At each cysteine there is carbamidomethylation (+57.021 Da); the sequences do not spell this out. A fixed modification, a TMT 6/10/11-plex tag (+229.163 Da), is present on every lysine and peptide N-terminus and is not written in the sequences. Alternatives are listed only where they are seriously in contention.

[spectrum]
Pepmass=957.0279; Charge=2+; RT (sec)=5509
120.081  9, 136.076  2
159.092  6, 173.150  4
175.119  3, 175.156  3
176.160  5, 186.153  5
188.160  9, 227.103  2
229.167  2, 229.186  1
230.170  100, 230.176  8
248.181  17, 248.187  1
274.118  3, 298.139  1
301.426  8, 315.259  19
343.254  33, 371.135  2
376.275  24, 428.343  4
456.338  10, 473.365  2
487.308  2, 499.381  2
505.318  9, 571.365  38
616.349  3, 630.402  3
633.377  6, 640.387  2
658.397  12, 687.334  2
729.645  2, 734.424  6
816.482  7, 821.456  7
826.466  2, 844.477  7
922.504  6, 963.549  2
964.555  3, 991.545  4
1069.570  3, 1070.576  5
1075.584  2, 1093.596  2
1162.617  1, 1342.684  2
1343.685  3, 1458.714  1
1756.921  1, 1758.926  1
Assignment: LLDSWFTSTQEK
Assignment confidence: 99%
Elemental formula: C82[13C]8H139N17[15N]2O26 | Theoretical neutral mass: 1912.0348 Da | Mass error: +3.4 ppm | Matched intensity: 77% | Bonds covered: 11 of 11 | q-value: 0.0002 | Protein: Protein jagunal homolog 1 (Jagn1, Q5XKN4) | Residues: 169-180 | Neutral mass: 1912.041 Da | Order not fixed by the main ion series: none
Annotated peaks:
Imm-F: 120.081
Imm-W: 159.092
intact tag: 230.170
int(SW): 274.118
a1: 315.259
b1: 343.254
y1: 376.275
a2: 428.343
b2: 456.338
y2-H2O: 487.308
y2: 505.318
b3: 571.365
y3-NH3: 616.349
a4: 630.402
y3: 633.377
b4-H2O: 640.387
b4: 658.397
y4: 734.424
a5: 816.482
y5: 821.456
b5-H2O: 826.466
b5: 844.477
y6: 922.504
a6: 963.549
a6 13C: 964.555
b6: 991.545
y7: 1069.570
y9: 1342.684

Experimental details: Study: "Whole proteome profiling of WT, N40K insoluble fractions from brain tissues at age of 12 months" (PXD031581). The biological source of the sample is Mus musculus. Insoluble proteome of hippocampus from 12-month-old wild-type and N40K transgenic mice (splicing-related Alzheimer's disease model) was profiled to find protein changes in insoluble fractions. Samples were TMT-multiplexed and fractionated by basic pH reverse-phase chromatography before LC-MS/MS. The sample: run type: fraction series; material: hippocampus; time: 12 months of age; extract: RIPA-insoluble fraction (8 M urea, 2% SDS); tmt mix: wild type and N40K transgenic; fraction: 30. The proteins underwent trypsin digestion. Spectra from Q Exactive HF, fragmentation method HCD.